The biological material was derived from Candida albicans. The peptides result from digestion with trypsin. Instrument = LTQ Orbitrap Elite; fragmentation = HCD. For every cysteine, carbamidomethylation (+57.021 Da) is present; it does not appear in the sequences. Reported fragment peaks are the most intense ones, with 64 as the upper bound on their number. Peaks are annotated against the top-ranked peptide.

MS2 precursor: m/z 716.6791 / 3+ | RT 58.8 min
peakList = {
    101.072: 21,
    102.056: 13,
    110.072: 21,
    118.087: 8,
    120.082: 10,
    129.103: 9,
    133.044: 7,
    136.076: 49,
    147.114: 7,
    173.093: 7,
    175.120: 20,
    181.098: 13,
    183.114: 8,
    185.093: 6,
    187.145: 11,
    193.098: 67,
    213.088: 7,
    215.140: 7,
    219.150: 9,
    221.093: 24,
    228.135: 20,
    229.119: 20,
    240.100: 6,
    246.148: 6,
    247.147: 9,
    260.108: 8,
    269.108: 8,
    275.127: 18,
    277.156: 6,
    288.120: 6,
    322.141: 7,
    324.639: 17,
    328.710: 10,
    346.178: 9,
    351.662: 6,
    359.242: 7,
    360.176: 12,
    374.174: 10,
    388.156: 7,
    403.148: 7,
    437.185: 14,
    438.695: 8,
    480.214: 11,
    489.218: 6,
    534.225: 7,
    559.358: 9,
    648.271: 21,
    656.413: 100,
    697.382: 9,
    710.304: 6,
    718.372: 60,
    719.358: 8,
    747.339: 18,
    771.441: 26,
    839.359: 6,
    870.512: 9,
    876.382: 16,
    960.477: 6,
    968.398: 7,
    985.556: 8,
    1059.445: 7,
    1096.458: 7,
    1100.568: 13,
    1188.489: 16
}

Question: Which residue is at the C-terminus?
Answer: Residue: arginine (R).

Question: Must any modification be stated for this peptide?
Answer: Modifications to report: none.

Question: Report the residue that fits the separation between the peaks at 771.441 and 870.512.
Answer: Delta = 99.071; match: valine (V) (residue mass 99.068).

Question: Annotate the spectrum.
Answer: Q immonium at 101.072, E immonium at 102.056, H immonium at 110.072, y1 at 175.120, b2 at 275.127, internal-TAD at 288.120, b5^2 at 324.639, y6^2 at 328.710, y3 at 359.242, b6^2 at 374.174, b3-18 at 388.156, internal-TADD at 403.148, b7^2 at 438.695, b8-18^2 at 480.214, b8^2 at 489.218, b4 at 534.225, y5 at 559.358, b5 at 648.271, y6 at 656.413, b6 at 747.339, y7 at 771.441, y8 at 870.512, b7 at 876.382, y10 at 1100.568

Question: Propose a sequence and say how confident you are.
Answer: HHMQNVETADDVDPSIIAR
Match confidence: 99%

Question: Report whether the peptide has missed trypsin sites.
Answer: No, none.